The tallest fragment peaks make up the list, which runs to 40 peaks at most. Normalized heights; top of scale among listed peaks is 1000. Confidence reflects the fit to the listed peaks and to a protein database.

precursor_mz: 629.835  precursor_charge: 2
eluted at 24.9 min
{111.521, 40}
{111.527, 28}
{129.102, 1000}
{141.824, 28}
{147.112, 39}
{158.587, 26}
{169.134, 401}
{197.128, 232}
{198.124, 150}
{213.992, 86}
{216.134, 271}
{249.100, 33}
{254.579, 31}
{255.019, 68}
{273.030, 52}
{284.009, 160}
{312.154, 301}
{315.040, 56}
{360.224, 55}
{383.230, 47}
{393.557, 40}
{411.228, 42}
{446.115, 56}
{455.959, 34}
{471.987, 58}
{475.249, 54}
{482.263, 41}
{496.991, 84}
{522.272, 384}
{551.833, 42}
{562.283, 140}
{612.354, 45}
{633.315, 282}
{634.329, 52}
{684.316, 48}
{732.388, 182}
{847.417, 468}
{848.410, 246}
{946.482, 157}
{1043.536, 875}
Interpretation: SKPVDVASDNVK, 0.99
Calculated monoisotopic mass: 1257.6565 Da; Explained intensity: 78%; Cleavages seen: 9 of 11; From protein: Trimeric intracellular cation channel type B (TMEM38B, Q9NVV0); Observed mass: 1257.655 Da
Fragment assignments: 147.11: y_1 +K | 360.22: y_3 +NV | 475.25: y_4 +D | 562.28: y_5 +S | 633.32: y_6 +A | 732.39: y_7 +V | 847.42: y_8 +D | 946.48: y_9 +V | 1043.54: y_10 +P | 522.27: y_10++ | 216.13: b_2 +SK | 129.10: y_1-H2O | 198.12: b_2-H2O | 169.13: int(PV-CO) | 197.13: int(PV) | 312.15: int(PVD) | 482.26: int(PVDVA)

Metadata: organism=Homo sapiens. Dissociation method: HCD.